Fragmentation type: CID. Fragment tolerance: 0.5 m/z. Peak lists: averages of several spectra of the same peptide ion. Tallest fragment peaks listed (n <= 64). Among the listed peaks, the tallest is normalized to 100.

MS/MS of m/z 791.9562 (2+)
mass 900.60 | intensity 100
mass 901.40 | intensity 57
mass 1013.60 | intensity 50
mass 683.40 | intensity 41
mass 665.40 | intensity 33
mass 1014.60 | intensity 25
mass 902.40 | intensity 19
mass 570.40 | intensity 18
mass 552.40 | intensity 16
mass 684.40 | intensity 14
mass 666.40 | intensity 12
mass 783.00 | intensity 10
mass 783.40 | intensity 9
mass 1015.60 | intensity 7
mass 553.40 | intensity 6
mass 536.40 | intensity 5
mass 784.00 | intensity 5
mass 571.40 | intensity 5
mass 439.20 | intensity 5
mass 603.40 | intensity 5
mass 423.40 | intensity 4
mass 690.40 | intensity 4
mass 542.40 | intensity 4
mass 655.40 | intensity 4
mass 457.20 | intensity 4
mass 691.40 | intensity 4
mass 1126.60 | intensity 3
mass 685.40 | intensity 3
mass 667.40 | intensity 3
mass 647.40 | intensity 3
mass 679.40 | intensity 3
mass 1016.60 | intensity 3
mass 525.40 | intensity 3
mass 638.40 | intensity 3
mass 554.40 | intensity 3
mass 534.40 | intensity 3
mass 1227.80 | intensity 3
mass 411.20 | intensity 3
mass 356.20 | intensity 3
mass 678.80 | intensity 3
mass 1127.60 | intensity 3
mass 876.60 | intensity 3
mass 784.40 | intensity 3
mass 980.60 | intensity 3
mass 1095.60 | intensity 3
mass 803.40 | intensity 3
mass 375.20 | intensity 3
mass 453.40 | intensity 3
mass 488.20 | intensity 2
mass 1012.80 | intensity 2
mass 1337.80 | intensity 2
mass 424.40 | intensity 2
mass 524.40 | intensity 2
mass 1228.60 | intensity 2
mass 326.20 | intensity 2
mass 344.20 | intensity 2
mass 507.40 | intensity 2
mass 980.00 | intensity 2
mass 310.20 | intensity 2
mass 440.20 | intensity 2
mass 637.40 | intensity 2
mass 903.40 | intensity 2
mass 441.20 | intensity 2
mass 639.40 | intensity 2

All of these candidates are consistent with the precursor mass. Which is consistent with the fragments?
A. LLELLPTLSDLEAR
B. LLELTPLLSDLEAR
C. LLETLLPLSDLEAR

C = LLETLLPLSDLEAR. How many b and y ions does each candidate match? 12 for A, 15 for B and 18 for C.

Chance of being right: 0.99
Peak assignments: 356.20 is b3; 375.20 is y3; 488.20 is y4; 507.40 is y9++; 542.40 is a5; 552.40 is b5-H2O; 570.40 is b5; 571.40 is b5 13C; 603.40 is y5; 655.40 is a6; 665.40 is b6-H2O; 666.40 is b6-H2O 13C; 683.40 is b6; 684.40 is b6 13C; 690.40 is y6; 783.00 is precursor-H2O++; 803.40 is y7; 900.60 is y8; 901.40 is y8 13C; 980.60 is b9; 1013.60 is y9; 1014.60 is y9 13C; 1095.60 is b10; 1126.60 is y10; 1127.60 is y10 13C; 1227.80 is y11; 1337.80 is b12